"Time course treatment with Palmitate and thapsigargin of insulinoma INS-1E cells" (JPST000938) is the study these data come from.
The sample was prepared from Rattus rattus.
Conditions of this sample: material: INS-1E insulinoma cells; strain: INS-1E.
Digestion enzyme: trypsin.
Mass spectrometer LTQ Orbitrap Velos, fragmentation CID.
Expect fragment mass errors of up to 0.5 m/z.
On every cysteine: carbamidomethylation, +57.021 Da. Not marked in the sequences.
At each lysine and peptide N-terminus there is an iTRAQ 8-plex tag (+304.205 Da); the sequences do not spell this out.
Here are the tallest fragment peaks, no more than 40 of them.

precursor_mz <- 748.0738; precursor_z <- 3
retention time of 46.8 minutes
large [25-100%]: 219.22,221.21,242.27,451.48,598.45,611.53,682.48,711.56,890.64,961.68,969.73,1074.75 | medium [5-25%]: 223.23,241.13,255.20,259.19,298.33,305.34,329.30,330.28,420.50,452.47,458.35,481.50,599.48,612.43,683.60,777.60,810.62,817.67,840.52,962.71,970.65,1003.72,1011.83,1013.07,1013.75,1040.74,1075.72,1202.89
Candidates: {"GQATDIAIQAEEIM(+15.99)K": 0.99}
Chemical formula: C82[13C]14H164N24[15N]2O32S; Mass error: -6.3 ppm
Fragment annotation:
ion	m/z
y1+	451.48
y2+	598.45
y3+	711.56
y4+	840.52
y5+	969.73
y6+	1040.74
b5+	777.60
b6+	890.64
b7+	961.68
b7++	481.50
b8+	1074.75
b9+	1202.89
y1+ iso1	452.47
y2+ iso1	599.48
b7+ iso1	962.71
y5+ iso1	970.65
b8+ iso1	1075.72